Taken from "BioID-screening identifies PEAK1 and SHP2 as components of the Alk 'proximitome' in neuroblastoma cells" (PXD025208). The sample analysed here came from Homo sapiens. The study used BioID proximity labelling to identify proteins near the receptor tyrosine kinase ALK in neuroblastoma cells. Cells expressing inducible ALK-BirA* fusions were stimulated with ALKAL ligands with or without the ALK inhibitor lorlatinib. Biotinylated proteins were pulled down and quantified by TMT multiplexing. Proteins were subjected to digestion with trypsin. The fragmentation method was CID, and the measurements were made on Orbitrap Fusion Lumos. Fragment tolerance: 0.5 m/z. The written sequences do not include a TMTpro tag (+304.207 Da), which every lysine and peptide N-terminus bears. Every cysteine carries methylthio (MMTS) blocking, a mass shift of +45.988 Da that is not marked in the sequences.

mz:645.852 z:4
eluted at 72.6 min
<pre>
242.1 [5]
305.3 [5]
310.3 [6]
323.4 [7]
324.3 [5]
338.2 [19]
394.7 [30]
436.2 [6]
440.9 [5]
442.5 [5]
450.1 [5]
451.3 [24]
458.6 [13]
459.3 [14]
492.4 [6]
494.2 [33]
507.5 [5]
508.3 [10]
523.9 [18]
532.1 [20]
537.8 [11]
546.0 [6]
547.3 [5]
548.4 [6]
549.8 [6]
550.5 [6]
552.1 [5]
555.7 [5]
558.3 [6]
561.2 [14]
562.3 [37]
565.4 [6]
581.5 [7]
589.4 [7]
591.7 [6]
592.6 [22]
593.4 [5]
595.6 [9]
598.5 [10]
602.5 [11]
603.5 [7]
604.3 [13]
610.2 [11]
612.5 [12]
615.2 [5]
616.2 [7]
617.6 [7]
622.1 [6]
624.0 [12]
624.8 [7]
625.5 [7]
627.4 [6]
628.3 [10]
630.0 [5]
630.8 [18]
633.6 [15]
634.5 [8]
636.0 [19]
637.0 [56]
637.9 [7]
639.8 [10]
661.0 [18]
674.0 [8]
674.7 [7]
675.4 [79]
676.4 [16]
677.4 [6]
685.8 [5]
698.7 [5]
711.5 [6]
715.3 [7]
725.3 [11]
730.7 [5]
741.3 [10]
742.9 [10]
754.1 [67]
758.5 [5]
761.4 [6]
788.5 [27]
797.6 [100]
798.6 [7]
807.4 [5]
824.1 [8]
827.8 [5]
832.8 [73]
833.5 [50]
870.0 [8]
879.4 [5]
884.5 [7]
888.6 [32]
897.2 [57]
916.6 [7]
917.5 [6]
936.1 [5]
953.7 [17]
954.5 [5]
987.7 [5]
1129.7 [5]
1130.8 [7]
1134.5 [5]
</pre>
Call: QEILQASGELSHVHIQSMLR
Confidence in the match: near certain
Molecular formula: C105[13C]7H187N31[15N]2O34S
Explained intensity: 46%
Protein: Acetyl-CoA carboxylase 2 (ACACB, O00763)
Protein positions: 2341-2360
Order taken from the database: Q1-E2, H12-V13, H14-R20
Peak annotations:
394.7  b(4)²⁺
532.1  y(14)³⁺
561.2  y(9)²⁺
562.3  b(2)
598.5  y(16)³⁺
604.3  y(10)²⁺
636.0  y(17)³⁺
661.0  y(11)²⁺
674.0  y(18)³⁺
675.4  b(3)
676.4  b(3) 13C
725.3  y(12)²⁺
754.1  y(13)²⁺
788.5  b(4)
797.6  y(14)²⁺
832.8  y(15)²⁺
884.5  y(7)
897.2  y(16)²⁺
916.6  b(5)
953.7  y(17)²⁺
987.7  b(6)